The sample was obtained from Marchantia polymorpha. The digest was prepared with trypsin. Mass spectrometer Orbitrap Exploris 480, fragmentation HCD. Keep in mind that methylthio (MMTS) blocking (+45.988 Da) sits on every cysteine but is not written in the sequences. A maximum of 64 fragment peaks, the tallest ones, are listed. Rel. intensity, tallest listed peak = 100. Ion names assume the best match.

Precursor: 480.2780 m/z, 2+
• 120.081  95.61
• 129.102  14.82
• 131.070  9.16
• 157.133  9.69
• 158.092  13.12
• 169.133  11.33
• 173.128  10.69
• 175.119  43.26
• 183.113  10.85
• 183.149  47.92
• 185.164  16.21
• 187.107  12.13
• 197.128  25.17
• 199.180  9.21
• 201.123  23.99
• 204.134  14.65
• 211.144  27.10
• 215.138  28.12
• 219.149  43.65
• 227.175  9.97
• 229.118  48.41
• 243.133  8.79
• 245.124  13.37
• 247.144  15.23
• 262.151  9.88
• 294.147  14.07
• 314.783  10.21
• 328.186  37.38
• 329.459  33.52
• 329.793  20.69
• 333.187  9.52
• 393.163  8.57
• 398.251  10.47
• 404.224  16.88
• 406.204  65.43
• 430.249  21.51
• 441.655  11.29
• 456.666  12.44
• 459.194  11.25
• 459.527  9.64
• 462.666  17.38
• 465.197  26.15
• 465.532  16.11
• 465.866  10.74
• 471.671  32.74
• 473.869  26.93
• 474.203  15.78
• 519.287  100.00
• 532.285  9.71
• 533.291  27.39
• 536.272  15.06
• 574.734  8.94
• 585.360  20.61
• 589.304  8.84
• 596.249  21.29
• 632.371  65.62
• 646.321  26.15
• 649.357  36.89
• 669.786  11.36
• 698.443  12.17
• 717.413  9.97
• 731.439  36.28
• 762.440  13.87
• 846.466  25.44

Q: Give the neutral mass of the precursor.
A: 958.541 Da, which is the difference m/z − 1.00728 multiplied by 2.

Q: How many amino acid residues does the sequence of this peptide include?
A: A total of 9 residues.

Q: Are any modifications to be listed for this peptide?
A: None.

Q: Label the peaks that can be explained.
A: 175.119 y1; 262.151 y2; 406.204 y4; 519.287 y5; 632.371 y6; 731.439 y7; 846.466 y8; 229.118 b2; 328.186 b3; 158.092 y1-NH3; 245.124 y2-NH3; 201.123 a2

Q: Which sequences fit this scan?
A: LDVILGSSR, confident, 99%

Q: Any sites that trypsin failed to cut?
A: Count: 0.